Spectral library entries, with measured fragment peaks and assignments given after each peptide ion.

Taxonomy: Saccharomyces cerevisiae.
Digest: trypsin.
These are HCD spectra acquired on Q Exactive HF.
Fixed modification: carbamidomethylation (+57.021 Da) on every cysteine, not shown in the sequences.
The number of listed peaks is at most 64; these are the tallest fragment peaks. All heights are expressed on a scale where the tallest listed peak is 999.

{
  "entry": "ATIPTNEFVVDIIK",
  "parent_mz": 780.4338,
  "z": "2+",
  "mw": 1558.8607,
  "msms": [[110.072, 417], [120.081, 548, "Imm-F"], [129.103, 309, "y1-H2O"], [130.087, 172, "y1-NH3"], [133.043, 89], [136.076, 473], [143.118, 118], [147.113, 294, "y1"], [155.082, 181, "b2-H2O"], [159.092, 222], [169.098, 113], [171.077, 90], [171.113, 316, "PT-CO internal"], [173.092, 212, "b2"], [173.129, 105], [175.119, 172], [183.149, 92], [199.108, 349, "PT internal"], [201.124, 127], [207.113, 105], [227.102, 283], [235.119, 999], [260.197, 135, "y2"], [268.166, 327, "b3-H2O"], [274.131, 111], [313.151, 105, "PTN internal"], [323.209, 165], [340.189, 204], [373.280, 104, "y3"], [442.195, 218, "PTNE internal"], [488.310, 142, "y4"], [566.368, 249], [567.379, 95], [587.380, 197, "y5"], [589.258, 144], [629.344, 90, "y11-NH3(2+)"], [637.854, 731, "y11(2+)"], [648.279, 143], [649.408, 246], [686.449, 206, "y6"], [688.331, 200, "PTNEFV internal"], [739.515, 91], [770.920, 246], [771.420, 272], [787.403, 135], [833.517, 338, "y7"], [836.464, 101], [902.428, 329], [937.555, 131], [962.562, 190, "y8"], [998.494, 120], [1015.505, 200], [1024.591, 114], [1036.596, 93], [1076.601, 469, "y9"], [1095.621, 158], [1177.647, 395, "y10"], [1187.621, 90], [1223.682, 141], [1256.690, 113, "y11-H2O"], [1274.700, 950, "y11"], [1306.721, 345], [1324.729, 319], [1421.772, 134]]
}
Chance of being right: 0.99